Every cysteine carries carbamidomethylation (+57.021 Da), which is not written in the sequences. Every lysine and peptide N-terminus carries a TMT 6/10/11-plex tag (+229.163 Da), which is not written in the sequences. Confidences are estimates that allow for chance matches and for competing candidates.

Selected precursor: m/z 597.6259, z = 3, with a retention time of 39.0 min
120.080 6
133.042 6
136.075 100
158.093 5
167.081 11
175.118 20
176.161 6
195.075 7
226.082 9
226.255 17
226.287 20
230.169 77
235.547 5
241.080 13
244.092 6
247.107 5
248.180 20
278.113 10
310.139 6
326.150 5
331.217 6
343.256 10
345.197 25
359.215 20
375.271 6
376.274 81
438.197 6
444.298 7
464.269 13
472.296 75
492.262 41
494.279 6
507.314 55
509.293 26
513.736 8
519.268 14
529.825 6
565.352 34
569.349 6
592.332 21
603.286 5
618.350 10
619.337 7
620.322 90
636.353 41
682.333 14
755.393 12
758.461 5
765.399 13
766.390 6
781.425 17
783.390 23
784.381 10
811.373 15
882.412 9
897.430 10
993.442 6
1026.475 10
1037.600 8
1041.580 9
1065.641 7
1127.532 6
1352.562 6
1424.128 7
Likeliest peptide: DFQYNEEEMK - 0.99
Formula: C73[13C]8H121N15[15N]2O26S
Precursor error: -2.2 ppm
Explained intensity: 57%
Bonds covered: 9 of 9
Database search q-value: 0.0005
Species: Homo sapiens
Neutral mass: 1789.856 Da
Order taken from the database: none
Peak assignments:
120.080: imm(F)
136.075: imm(Y)
226.082: internal-NE-H2O
230.169: tag ion
244.092: internal-NE
278.113: internal-YN
345.197: b1
376.274: y1
464.269: a2
492.262: b2
507.314: y2
592.332: a3
603.286: b3-NH3
618.350: y3-H2O
619.337: y3-NH3
620.322: b3
636.353: y3
755.393: a4
765.399: y4
783.390: b4
897.430: b5
1026.475: b6

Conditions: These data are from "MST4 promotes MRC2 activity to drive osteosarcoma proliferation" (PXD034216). In terms of species, the sample is from Homo sapiens. Recorded for this sample: strain: SaOS-2; material: osteosarcoma cells; tmt mix: MST4 overexpression and empty vector control, three replicates each. The protease here was trypsin. Spectra were recorded on Orbitrap Fusion using HCD fragmentation.